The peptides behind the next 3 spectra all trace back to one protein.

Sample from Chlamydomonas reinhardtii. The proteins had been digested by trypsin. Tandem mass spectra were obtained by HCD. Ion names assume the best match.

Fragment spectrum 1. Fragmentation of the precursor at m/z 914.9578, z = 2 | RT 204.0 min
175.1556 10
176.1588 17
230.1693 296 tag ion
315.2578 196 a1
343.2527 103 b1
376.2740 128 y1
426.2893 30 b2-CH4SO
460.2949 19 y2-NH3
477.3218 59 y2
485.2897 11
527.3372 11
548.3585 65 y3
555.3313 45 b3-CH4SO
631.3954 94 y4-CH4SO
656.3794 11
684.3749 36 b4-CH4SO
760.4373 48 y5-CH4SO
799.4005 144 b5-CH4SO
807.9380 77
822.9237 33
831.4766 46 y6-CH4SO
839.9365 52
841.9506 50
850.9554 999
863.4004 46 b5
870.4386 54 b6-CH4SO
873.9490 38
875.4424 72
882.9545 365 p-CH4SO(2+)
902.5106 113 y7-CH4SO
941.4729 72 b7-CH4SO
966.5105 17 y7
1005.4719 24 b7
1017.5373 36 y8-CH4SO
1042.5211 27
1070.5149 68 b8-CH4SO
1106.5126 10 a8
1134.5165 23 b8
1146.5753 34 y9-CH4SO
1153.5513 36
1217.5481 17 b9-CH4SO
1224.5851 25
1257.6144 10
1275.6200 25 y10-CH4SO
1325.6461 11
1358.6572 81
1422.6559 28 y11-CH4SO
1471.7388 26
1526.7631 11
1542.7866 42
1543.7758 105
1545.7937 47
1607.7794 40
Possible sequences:
1. [+229.1629]-IM[+15.9949]EEDAAEM[+15.9949]ATK[+229.1629] (firm, 99%)

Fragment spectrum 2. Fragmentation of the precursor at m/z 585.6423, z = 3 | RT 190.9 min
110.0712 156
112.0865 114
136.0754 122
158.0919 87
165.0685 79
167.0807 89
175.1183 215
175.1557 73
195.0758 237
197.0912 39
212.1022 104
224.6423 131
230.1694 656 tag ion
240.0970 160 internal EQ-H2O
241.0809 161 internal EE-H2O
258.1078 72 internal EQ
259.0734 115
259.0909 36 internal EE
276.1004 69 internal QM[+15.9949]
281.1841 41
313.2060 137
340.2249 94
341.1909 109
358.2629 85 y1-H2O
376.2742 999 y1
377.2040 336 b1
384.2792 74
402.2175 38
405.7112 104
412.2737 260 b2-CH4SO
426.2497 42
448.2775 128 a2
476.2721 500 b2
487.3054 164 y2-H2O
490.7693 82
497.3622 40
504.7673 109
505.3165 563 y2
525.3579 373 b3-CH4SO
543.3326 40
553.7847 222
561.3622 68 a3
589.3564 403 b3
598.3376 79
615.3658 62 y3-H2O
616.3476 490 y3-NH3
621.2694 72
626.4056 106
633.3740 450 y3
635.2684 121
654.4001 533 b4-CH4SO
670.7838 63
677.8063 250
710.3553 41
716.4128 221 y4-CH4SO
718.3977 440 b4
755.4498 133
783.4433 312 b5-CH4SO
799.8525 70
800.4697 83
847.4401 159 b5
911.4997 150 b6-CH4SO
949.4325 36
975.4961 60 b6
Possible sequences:
1. [+229.1629]-M[+15.9949]VLEEQM[+15.9949]QEK[+229.1629] (firm, 99%)

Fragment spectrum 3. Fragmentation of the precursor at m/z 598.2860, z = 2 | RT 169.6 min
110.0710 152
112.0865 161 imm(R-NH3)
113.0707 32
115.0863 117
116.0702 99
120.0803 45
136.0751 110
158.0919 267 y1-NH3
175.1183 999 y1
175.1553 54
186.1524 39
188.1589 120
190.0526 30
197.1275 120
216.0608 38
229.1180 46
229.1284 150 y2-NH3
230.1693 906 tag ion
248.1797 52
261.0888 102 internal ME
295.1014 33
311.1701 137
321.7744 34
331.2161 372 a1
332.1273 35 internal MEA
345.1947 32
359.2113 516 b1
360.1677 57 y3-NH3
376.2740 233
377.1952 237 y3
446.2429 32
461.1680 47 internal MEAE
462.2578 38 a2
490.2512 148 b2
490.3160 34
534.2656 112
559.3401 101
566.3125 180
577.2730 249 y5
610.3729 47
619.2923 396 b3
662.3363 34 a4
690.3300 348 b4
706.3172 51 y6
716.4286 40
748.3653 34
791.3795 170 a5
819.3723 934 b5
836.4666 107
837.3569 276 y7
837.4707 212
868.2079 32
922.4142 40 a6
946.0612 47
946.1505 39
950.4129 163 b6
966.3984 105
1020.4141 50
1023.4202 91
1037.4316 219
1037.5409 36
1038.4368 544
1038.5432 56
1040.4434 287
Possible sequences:
1. [+229.1629]-EMEAEMAR (firm, 99%)

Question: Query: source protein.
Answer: Meiosis-specific nuclear structural protein 1 (CHLRE_17g737100v5, A0A2K3CRG7).

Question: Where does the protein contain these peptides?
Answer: MVLEEQMQEK (200-209), IMEEDAAEMATK (234-245), EMEAEMAR (316-323).

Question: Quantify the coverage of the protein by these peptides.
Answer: Coverage = 30/505 residues = 6%.